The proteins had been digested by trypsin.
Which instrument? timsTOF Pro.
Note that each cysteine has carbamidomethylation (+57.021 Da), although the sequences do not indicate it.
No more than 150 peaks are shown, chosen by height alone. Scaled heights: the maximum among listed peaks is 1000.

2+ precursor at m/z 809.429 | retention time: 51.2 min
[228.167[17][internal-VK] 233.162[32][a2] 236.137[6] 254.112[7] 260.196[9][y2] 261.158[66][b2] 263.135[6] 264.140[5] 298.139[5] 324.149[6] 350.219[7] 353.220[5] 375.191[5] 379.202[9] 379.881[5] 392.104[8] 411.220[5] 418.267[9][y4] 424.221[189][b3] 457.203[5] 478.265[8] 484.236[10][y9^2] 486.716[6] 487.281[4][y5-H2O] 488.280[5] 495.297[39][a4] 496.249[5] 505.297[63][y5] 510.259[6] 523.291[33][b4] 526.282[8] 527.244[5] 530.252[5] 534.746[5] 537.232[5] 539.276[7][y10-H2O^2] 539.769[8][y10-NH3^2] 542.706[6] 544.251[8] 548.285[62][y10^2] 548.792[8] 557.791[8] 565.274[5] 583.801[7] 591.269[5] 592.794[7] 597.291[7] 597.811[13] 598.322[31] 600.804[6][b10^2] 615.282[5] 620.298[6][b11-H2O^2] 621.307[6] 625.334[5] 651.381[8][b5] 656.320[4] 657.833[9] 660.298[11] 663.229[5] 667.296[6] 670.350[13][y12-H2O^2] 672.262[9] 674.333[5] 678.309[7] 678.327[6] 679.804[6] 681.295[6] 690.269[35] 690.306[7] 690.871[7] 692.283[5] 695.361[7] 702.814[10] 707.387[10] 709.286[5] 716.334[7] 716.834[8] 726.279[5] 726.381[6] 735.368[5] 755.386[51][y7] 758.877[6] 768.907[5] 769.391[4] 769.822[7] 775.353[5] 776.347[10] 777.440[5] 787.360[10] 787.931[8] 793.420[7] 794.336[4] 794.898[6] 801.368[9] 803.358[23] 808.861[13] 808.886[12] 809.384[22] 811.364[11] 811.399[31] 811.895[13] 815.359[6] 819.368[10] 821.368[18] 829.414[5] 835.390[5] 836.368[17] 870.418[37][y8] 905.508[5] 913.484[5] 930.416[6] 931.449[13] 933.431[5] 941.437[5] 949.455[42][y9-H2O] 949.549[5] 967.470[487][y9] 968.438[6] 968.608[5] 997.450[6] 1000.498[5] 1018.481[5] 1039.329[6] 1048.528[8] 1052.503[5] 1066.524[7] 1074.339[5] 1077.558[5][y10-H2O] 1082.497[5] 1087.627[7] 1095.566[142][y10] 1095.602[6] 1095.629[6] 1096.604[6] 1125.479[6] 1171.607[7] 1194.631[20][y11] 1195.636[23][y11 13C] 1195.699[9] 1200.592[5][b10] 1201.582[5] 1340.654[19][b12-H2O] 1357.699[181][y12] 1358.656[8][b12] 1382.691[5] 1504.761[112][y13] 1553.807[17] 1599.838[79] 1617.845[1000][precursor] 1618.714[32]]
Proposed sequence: LFYVKPDSYSGTLK
Confidence in the match: firm
Mods: none | Chemical formula: C77H116N16O22 | Bond coverage: 10 of 13 | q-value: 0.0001 | Residues whose order the peaks leave open: S8-Y9, G11-T12, L13-K14